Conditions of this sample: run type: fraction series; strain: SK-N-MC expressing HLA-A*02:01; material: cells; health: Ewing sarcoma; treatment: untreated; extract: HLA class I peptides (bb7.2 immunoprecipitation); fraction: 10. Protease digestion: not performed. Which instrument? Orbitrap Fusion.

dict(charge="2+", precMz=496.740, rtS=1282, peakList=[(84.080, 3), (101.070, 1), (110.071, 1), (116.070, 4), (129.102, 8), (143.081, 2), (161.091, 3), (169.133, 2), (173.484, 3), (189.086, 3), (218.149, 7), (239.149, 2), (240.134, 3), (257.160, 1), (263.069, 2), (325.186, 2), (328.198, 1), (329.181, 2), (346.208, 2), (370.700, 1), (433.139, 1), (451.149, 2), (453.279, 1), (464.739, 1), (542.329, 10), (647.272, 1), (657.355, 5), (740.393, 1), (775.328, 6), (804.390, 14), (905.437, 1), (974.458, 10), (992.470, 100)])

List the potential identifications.
1. STM[+15.9949]DPVQKA - 99%

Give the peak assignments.
84.080  imm K-NH3
101.070  imm Q
161.091  a2
189.086  b2
218.149  y2
325.186  internal PVQ
328.198  y3-H2O
329.181  y6²⁺
346.208  y3
433.139  b4-H2O
451.149  b4
453.279  internal PVQK
464.739  precursor-CH4SO²⁺
542.329  y5
647.272  b6
657.355  y6
740.393  y7-CH4SO
775.328  b7
804.390  y7
905.437  y8
992.470  precursor

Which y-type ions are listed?
y2, y3, y5, y6, y7 and y8.

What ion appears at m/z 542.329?
The peak at m/z 542.329 is assigned to y5, which represents the last 5 residues (PVQKA), charge 1+.

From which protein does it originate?
Zinc finger protein 385A (ZNF385A, Q96PM9), residues 48 to 56 (not unique: other genes encoding it, 1).

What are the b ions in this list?
b2, b4, b6 and b7.